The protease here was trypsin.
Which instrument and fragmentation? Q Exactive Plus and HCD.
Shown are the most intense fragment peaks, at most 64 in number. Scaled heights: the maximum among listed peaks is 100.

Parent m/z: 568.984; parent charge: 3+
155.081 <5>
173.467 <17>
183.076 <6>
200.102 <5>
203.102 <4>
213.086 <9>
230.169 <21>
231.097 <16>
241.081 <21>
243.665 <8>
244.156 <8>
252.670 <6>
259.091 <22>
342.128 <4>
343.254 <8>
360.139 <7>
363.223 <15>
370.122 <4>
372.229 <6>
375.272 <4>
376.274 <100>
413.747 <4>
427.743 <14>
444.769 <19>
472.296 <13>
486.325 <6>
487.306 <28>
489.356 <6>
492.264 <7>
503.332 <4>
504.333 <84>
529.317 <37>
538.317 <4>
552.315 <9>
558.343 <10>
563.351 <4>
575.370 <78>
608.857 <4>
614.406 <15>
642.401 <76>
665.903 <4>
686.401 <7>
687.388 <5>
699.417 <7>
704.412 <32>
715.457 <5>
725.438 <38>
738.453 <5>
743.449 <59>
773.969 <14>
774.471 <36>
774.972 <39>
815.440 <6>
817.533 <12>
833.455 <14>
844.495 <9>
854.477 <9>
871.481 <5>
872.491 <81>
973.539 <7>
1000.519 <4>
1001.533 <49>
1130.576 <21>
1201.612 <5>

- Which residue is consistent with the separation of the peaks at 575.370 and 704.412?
  The gap equals 129.042 and corresponds to glutamate (E), which has a residue mass of 129.043.

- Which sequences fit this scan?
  {"[TMT6plex]-LEGLTEEEAQK[TMT6plex]": 0.99}

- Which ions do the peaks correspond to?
  376.274 -> y1+ | 504.333 -> y2+ | 252.670 -> y2++ | 575.370 -> y3+ | 704.412 -> y4+ | 833.455 -> y5+ | 343.254 -> b1+ | 472.296 -> b2+ | 529.317 -> b3+ | 642.401 -> b4+ | 743.449 -> b5+ | 872.491 -> b6+ | 1001.533 -> b7+ | 1130.576 -> b8+ | 1201.612 -> b9+ | 486.325 -> y2-H2O+ | 487.306 -> y2-NH3+ | 244.156 -> y2-NH3++ | 558.343 -> y3-NH3+ | 686.401 -> y4-H2O+ | 687.388 -> y4-NH3+ | 815.440 -> y5-H2O+ | 725.438 -> b5-H2O+ | 854.477 -> b6-H2O+ | 614.406 -> a4+ | 715.457 -> a5+ | 844.495 -> a6+ | 973.539 -> a7+ | 200.102 -> internal AQ | 203.102 -> internal TE-CO | 213.086 -> internal TE-H2O | 231.097 -> internal TE | 241.081 -> internal EE-H2O | 259.091 -> internal EE | 342.128 -> internal TEE-H2O | 360.139 -> internal TEE | 230.169 -> tag ion

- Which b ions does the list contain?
  b1, b2, b3, b4, b5, b6, b7, b8 and b9.